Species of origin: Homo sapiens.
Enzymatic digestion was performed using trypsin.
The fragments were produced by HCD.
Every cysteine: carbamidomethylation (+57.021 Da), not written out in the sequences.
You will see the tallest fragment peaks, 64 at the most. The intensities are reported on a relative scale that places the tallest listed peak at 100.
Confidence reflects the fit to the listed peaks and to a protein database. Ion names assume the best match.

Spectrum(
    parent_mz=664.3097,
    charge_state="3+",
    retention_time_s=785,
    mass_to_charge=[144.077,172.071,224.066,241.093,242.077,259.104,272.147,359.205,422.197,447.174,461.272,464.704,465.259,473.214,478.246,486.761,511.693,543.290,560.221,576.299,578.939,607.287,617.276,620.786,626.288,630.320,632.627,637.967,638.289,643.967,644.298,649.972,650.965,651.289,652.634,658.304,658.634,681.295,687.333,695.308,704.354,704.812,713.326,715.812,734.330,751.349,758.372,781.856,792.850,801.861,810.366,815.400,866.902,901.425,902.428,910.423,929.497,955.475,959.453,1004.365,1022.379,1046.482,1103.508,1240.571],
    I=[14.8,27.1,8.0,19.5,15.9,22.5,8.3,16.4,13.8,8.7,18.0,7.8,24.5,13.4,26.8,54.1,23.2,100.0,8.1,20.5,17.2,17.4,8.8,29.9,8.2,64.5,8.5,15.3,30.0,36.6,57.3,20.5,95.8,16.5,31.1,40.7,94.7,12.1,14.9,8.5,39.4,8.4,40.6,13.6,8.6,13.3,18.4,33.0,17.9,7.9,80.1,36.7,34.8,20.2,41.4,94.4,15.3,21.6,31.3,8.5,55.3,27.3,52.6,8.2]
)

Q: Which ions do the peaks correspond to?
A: y5 = 543.290 | precursor-NH3^3 = 658.634 | y19^2 = 910.423 | y17^2 = 810.366 | y6 = 630.320 | y12 = 1103.508 | y9 = 902.428 | precursor-H2O^3 = 658.304 | y15^2 = 713.326 | y8 = 815.400 | y18^2 = 866.902 | y16^2 = 781.856 | y10 = 959.453 | y13^2 = 620.786 | y11 = 1046.482 | b1 = 172.071 | b2 = 259.104 | y19-H2O^2 = 901.425 | b2-H2O = 241.093 | y7 = 758.372 | y19^3 = 607.287 | y3 = 359.205 | b2-NH3 = 242.077 | a1 = 144.077 | b15-H2O^2 = 715.812 | b9^2 = 473.214 | b7 = 751.349 | b14^2 = 681.295 | b13^2 = 617.276 | b7-NH3 = 734.330 | y15-NH3^2 = 704.812 | y5^2 = 272.147 | y13 = 1240.571 | y17-NH3^2 = 801.861 | b9-NH3^2 = 464.704

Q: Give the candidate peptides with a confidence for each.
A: {"[+43.0058]-QSLGHGQHGSGSGQSPSPSR": "99%"}